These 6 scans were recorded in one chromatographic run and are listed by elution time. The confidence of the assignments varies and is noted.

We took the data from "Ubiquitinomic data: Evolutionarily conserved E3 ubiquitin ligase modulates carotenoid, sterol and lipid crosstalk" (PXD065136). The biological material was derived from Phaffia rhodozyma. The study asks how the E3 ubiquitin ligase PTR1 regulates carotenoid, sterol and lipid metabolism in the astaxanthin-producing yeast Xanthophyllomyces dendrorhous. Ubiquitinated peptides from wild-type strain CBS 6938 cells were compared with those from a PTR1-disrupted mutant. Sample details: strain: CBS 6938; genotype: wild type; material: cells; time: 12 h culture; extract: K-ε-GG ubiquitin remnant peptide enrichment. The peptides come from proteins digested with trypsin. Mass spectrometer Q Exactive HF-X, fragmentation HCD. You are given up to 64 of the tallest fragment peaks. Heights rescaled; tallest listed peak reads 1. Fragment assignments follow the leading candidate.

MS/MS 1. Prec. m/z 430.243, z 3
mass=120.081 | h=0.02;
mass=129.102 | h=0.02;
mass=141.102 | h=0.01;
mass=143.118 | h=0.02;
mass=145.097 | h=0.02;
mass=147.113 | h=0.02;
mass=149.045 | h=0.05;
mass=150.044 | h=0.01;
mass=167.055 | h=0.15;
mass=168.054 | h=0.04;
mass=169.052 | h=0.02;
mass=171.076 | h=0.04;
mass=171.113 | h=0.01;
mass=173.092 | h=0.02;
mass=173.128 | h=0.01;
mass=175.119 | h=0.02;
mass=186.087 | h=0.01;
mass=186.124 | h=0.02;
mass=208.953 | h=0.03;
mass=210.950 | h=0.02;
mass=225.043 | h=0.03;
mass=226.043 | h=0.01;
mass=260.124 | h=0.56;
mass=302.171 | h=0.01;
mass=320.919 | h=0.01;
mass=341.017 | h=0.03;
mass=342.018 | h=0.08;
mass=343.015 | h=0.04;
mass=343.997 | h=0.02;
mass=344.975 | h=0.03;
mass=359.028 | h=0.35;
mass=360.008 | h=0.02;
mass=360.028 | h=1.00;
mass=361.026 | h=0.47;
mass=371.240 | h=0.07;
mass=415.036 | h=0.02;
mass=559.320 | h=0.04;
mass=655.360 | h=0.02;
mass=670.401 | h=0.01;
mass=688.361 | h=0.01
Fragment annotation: nothing assigned
Best hit: unknown

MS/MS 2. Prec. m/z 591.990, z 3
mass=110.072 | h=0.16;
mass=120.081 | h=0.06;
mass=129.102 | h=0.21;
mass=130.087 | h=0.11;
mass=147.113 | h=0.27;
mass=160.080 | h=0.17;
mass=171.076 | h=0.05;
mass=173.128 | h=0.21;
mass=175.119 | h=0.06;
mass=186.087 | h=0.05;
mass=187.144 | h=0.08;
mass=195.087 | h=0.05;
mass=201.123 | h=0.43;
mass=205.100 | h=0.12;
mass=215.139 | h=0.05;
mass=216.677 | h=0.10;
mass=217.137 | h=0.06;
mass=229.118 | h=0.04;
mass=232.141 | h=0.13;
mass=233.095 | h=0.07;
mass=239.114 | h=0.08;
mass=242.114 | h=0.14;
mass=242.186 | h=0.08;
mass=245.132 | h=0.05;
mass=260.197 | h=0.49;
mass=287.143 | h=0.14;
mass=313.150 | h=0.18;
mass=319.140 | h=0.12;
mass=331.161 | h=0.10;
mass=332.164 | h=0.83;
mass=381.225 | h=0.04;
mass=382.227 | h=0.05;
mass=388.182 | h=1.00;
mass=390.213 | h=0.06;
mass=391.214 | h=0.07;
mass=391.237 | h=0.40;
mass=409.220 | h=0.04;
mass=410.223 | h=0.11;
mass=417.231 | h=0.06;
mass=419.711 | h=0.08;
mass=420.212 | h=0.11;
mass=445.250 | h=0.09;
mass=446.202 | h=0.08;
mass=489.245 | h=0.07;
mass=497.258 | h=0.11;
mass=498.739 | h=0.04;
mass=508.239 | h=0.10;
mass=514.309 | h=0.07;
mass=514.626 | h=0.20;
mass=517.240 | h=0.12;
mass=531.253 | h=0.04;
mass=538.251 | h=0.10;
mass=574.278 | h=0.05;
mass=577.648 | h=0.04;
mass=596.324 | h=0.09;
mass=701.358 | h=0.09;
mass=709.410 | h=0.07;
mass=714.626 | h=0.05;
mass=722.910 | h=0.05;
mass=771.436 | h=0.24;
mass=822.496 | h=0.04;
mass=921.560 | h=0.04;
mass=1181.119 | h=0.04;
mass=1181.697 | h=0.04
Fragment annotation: y1 +R = 175.119; y4 +HNA = 497.258; y5 +V = 596.324; y6 +L = 709.410; y7 +L = 822.496; y8 +V = 921.560; y12^2 = 722.910; y13^2 +P = 771.436; y13^3 = 514.626; b2 +MT = 233.095; a2 = 205.100; immonium H = 110.072
Best hit: MTPSGHK(+114.04)VLLVHNAR
Estimated confidence: high, 90%
Also possible: n/a

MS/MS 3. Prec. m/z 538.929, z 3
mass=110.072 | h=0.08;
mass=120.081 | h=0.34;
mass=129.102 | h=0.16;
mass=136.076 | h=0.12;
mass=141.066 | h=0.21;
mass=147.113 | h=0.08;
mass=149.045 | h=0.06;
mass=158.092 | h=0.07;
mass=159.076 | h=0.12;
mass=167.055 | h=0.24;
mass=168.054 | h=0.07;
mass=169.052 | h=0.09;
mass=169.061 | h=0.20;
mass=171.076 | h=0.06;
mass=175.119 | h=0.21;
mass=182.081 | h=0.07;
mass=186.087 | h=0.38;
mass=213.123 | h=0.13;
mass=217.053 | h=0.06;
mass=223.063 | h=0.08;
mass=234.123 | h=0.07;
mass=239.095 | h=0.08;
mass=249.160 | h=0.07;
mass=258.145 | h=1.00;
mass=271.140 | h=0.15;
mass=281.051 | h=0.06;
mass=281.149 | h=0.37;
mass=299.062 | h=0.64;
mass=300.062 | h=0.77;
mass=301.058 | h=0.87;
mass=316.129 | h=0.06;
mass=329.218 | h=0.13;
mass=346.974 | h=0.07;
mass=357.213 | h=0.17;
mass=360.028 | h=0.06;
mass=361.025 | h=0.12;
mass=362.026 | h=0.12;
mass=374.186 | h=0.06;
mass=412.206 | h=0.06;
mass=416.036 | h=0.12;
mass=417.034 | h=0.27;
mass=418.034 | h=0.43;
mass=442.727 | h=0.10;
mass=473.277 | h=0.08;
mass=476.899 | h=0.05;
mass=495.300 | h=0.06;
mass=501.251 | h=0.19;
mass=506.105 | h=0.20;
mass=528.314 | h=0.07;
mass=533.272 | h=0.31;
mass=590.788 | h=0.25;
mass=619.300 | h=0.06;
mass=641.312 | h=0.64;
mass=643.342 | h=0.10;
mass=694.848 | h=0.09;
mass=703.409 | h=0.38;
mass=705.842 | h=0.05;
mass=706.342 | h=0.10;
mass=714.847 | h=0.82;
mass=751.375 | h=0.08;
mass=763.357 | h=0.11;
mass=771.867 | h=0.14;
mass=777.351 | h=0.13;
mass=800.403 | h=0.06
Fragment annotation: y1 +R = 175.119; y6^2 = 412.206; y7^2 +K(+114.04) = 533.272; y8^2 +D = 590.788; y9^2 +T = 641.312; y10^2 +F = 714.847; y10^3 = 476.899; y11^2 +N = 771.867; b2 +AN = 186.087; y10-18^2 = 705.842; y11-17^2 = 763.357; b2-17 = 169.061; b3-17 = 316.129; a2 = 158.092; immonium F = 120.081; immonium Y = 136.076; y10-18^2+i = 706.342
Best hit: ANFTDK(+114.04)YEEARR picked at isotope +1
Estimated confidence: very high, 99%
Also possible: n/a

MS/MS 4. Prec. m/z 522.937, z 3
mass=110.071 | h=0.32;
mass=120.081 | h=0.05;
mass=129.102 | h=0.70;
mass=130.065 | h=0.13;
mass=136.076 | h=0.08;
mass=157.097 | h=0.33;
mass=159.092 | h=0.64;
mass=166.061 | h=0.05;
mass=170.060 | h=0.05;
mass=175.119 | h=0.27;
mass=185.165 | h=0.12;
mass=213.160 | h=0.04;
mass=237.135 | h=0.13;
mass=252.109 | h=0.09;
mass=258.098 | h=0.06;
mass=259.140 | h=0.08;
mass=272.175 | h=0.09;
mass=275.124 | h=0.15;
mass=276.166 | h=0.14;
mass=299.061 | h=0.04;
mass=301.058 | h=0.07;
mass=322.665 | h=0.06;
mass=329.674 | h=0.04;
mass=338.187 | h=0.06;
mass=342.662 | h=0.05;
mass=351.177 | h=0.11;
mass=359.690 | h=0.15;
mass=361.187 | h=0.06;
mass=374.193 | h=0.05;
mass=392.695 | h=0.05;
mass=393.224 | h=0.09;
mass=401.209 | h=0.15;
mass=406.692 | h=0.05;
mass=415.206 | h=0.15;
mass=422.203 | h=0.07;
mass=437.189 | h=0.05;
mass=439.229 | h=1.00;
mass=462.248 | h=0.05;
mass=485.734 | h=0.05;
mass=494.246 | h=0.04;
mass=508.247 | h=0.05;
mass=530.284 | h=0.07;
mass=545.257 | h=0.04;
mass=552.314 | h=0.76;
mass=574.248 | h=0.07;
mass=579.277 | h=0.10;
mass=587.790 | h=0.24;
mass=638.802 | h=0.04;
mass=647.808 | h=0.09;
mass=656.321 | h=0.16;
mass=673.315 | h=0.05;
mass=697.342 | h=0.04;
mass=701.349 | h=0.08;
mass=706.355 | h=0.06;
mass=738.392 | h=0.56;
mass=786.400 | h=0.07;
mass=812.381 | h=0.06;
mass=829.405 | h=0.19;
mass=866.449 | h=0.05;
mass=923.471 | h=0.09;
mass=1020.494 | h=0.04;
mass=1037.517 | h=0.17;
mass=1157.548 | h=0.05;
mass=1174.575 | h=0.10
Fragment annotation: y1 +R = 175.119; y2 +T = 276.166; y3 +Y = 439.229; y4 +I = 552.314; y5 +W = 738.392; y6 +Q = 866.449; y7 +G = 923.471; y8 +N = 1037.517; y9 +H = 1174.575; y9^2 = 587.790; y10^2 +H = 656.321; b1 +(+43.01)-I = 157.097; b3 +VH = 393.224; b4 +H = 530.284; b5^2 +N = 322.665; b6 +G = 701.349; b6^2 = 351.177; b7 +Q = 829.405; b7^2 = 415.206; b8^2 +W = 508.247; y2-17 = 259.140; y3-17 = 422.203; y5-17^2 = 361.187; y8-17 = 1020.494; y9-17 = 1157.548; y9-17^2 = 579.277; y10-17^2 = 647.808; y11-17^2 = 697.342; b6-17^2 = 342.662; b7-17 = 812.381; b7-17^2 = 406.692; a1 = 129.102; VH internal = 237.135; HN internal = 252.109; HH internal = 275.124; VHH internal = 374.193; HNGQ internal = 437.189; immonium H = 110.071; immonium Y = 136.076; immonium W = 159.092
Best hit: (+43.01)-IVHHNGQWIYTR
Estimated confidence: high, 90%
Also possible: n/a

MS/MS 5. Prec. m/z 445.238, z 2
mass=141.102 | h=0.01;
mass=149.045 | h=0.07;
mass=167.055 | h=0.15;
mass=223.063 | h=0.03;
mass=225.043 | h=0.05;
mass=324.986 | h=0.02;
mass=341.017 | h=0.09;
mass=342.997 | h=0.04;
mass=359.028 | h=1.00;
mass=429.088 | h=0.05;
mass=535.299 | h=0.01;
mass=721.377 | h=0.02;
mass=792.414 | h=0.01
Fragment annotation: y4 = 535.299; y5 +W = 721.377; y6 +A = 792.414; a2 = 141.102
Best hit: PAWFVNR
Estimated confidence: high, 90%
Also possible: n/a

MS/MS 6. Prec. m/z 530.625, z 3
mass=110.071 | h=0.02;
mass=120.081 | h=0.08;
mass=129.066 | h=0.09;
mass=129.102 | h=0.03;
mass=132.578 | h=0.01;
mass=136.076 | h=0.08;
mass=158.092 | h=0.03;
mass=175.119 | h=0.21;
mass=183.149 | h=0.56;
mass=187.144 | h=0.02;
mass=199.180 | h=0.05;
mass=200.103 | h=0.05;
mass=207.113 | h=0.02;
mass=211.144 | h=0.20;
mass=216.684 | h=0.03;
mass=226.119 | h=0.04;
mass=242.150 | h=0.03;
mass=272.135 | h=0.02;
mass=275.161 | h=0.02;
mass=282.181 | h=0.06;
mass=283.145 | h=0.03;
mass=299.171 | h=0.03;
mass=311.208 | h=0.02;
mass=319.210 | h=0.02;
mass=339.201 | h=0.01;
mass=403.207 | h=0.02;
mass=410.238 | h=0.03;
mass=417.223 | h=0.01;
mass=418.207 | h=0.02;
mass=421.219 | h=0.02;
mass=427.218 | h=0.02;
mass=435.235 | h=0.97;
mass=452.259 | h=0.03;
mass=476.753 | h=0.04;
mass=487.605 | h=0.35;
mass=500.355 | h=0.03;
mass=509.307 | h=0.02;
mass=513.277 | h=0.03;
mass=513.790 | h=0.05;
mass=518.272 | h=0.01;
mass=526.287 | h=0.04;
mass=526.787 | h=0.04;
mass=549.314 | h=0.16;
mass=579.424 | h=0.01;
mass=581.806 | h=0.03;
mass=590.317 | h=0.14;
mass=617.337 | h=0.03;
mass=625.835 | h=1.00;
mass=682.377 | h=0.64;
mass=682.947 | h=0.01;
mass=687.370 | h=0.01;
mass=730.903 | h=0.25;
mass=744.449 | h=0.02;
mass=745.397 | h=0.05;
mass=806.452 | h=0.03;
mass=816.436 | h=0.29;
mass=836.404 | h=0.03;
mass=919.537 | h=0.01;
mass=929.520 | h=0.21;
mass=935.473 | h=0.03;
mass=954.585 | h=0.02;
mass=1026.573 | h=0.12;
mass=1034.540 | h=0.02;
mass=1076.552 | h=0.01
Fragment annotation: y1 +R = 175.119; y3 +PY = 435.235; y6^2 +FRD = 427.218; y7^2 +V = 476.753; y8^2 +V = 526.287; y9^2 +Q = 590.317; y10^2 +A = 625.835; y11^2 +L = 682.377; y12^2 +P = 730.903; y12^3 = 487.605; b2 +GA = 129.066; b3 +P = 226.119; b4 +L = 339.201; b5 +A = 410.238; y1-17 = 158.092; y3-18 = 417.223; y3-17 = 418.207; y6-17 = 836.404; y7-17 = 935.473; y8-17 = 1034.540; y9-17^2 = 581.806; b12-18^2 = 617.337; a4 = 311.208; PL-28 internal = 183.149; AQ internal = 200.103; PL internal = 211.144; RD internal = 272.135; APL internal = 282.181; AQV internal = 299.171; PLAQV internal = 509.307; VFRD internal = 518.272; immonium F = 120.081; immonium Y = 136.076; y8^2+i = 526.787
Best hit: GAPLAQVVFRDPYR picked at isotope +1
Estimated confidence: very high, 99%
Also possible: n/a